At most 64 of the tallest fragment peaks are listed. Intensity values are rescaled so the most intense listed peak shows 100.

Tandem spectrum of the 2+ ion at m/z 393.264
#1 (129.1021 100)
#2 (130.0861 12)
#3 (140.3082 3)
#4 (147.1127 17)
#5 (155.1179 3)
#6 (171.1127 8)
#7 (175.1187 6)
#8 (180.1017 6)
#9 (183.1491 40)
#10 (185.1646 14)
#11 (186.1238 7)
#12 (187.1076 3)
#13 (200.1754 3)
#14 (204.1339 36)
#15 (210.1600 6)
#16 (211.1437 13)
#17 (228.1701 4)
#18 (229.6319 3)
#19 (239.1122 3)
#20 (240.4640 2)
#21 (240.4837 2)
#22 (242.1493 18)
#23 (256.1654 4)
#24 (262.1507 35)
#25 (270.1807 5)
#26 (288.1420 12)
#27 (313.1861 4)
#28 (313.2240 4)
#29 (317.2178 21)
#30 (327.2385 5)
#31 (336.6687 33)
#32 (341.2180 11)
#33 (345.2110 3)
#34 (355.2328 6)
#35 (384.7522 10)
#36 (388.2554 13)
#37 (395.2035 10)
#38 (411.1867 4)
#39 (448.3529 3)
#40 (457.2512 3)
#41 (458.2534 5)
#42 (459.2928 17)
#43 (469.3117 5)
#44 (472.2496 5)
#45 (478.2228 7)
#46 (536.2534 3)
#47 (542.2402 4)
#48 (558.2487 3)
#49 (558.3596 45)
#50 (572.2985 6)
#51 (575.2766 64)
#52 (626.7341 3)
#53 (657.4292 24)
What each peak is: y1 (147.1127); y2 (204.1339); y3 (317.2178); y4 (388.2554); y5 (459.2928); y6 (558.3596); y7 (657.4292); b2 (228.1701); b3 (327.2385); b5 (469.3117); y1-H2O (129.1021); y1-NH3 (130.0861); y2-H2O (186.1238); y2-NH3 (187.1076); b2-H2O (210.1600); b2-NH3 (211.1437); a2 (200.1754); prec-NH3(2+) (384.7522); VAA internal (242.1493); AAL internal (256.1654); VVA internal (270.1807); AALG internal (313.1861); VVAA internal (341.2180); VAAL internal (355.2328)
Sequence: KVVAALGK
Match confidence: 99%
Modifications: none
Formula: C36H68N10O9
Bond coverage: 7 of 7

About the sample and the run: Sample species: Marchantia polymorpha. The digestion used trypsin. Fragment spectra were generated by HCD and measured on Orbitrap Exploris 480.